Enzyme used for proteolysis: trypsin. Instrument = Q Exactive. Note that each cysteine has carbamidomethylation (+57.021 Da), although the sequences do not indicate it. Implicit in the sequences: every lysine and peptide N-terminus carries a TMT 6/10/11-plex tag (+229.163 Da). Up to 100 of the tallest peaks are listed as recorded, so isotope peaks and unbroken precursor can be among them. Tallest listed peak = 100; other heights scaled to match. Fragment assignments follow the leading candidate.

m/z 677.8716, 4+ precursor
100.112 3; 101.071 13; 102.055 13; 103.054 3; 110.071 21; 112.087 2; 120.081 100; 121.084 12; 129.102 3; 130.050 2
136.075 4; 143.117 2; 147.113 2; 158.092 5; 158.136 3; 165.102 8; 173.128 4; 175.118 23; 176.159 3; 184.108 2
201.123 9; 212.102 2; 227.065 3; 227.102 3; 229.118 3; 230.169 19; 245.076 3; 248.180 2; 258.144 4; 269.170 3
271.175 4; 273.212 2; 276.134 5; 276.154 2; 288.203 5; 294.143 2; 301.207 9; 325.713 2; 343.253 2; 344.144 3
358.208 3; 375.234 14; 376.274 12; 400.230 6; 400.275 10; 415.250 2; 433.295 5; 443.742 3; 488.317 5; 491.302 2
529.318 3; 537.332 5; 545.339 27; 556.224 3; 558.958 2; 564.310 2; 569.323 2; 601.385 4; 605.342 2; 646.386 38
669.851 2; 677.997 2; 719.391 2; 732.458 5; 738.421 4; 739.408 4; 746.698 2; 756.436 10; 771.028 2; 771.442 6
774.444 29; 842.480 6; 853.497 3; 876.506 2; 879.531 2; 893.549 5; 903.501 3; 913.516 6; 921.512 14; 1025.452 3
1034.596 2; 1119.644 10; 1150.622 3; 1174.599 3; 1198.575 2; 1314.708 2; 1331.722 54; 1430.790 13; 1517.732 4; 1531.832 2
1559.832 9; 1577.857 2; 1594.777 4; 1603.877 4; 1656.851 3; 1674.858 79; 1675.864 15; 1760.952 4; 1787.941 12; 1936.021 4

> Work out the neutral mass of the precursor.
From (m/z − 1.00728) × 4 we get 2707.457 Da.

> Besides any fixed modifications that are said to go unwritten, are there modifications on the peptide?
No, nothing to report.

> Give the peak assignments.
immonium Q 101.071
immonium E 102.055
immonium H 110.071
immonium R-17 112.087
immonium F 120.081
immonium F isotope 121.084
y(1)-17 158.092
internal-LS-28 173.128
y(1) 175.118
internal-LS 201.123
internal-ED-18 227.065
internal-PE 227.102
internal-VE 229.118
tag ion 230.169
internal-ED 245.076
internal-GLS 258.144
b(3)^2 269.170
y(2)-17 271.175
a(1) 273.212
internal-FQ 276.134
y(2) 288.203
b(1) 301.207
b(4)^2 325.713
internal-DVE 344.144
y(3)-17 358.208
y(3) 375.234
b(2) 400.275
y(4) 488.317
b(3) 537.332
y(5) 545.339
internal-PDVED 556.224
b(13)^3 558.958
y(6) 646.386
y(7)-18 756.436
y(7) 774.444
b(6) 893.549
y(8)-18 903.501
y(8) 921.512
y(9) 1034.596
b(8) 1119.644
b(10) 1331.722
b(11) 1430.790
a(12) 1531.832
b(12) 1559.832
b(13)-18 1656.851
b(13) 1674.858
b(13) isotope 1675.864
b(14) 1787.941

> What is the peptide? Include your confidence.
AVHLSRPEPDVEDLFQTGLSLR
Posterior probability: 0.99

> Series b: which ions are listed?
b1, b2, b3, b4, b6, b8, b10, b11, b12, b13 and b14.

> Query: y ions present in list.
y1, y2, y3, y4, y5, y6, y7, y8 and y9.

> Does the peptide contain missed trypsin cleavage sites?
Missed cleavages: none.